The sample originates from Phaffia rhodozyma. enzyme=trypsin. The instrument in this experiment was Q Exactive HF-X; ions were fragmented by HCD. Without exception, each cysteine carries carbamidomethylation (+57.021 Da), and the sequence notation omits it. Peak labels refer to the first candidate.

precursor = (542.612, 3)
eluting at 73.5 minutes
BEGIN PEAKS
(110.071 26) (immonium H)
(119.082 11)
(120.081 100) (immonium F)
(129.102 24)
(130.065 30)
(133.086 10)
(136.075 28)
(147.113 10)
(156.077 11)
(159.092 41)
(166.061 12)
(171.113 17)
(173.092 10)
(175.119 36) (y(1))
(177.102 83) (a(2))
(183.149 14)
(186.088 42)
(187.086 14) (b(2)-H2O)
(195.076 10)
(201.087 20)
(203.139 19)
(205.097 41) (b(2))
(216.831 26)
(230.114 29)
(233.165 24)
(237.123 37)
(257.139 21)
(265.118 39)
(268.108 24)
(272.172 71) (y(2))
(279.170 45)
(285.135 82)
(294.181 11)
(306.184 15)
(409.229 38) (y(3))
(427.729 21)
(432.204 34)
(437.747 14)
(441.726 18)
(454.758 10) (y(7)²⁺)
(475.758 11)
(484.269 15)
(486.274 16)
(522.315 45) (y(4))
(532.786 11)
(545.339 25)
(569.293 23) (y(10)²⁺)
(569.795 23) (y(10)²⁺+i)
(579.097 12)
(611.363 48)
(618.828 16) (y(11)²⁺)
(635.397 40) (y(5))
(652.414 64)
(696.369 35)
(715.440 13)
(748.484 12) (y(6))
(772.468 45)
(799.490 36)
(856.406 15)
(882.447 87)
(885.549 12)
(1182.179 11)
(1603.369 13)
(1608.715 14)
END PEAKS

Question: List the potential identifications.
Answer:
- GFGQVGGDCLILHPR	near certain, 99%

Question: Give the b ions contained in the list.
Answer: b2.

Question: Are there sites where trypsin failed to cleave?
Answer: Missed sites: 0.

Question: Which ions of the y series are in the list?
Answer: y1, y2, y3, y4, y5, y6, y7, y10 and y11.